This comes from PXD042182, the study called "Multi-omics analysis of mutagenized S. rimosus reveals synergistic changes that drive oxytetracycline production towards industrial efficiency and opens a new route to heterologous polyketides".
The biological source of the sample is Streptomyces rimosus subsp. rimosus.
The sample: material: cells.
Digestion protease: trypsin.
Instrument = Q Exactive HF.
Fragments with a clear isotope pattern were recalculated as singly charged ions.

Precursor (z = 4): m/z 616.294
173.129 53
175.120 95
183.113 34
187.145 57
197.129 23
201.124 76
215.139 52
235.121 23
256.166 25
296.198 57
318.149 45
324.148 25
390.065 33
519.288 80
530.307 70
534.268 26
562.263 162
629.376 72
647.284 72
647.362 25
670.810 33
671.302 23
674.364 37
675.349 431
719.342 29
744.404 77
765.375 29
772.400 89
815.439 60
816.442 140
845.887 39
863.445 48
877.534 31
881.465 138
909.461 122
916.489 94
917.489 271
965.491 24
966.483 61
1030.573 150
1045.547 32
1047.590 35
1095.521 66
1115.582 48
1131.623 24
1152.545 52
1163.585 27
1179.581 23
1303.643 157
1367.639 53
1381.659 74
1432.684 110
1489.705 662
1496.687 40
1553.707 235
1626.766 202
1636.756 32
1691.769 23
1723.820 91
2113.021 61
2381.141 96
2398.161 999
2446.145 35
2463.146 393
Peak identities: [(175.12, "y1"), (1179.58, "y10"), (1367.64, "y12"), (1496.69, "y13"), (1553.71, "y14"), (845.89, "y15++"), (562.26, "b4"), (675.35, "b5"), (772.40, "b6"), (909.46, "b7"), (966.48, "b8"), (1095.52, "b9"), (1152.55, "b10"), (670.81, "b12++"), (719.34, "b13++"), (1115.58, "y10-CH4SO"), (1303.64, "y12-CH4SO"), (1432.68, "y13-CH4SO"), (1489.71, "y14-CH4SO"), (1626.77, "y15-CH4SO"), (1723.82, "y16-CH4SO"), (534.27, "a4"), (744.40, "a6"), (881.47, "a7")]
Peptide: FREELPHGEGMGPM(+15.99)RPYGVMR, 0.65 / FREELPHGEGMGPMRPYGVM(+15.99)R, 0.30
Protein match: Pentachlorophenol 4-monooxygenase (pcpB4, A0ABY3YST9)
Measured neutral mass: 2461.147 Da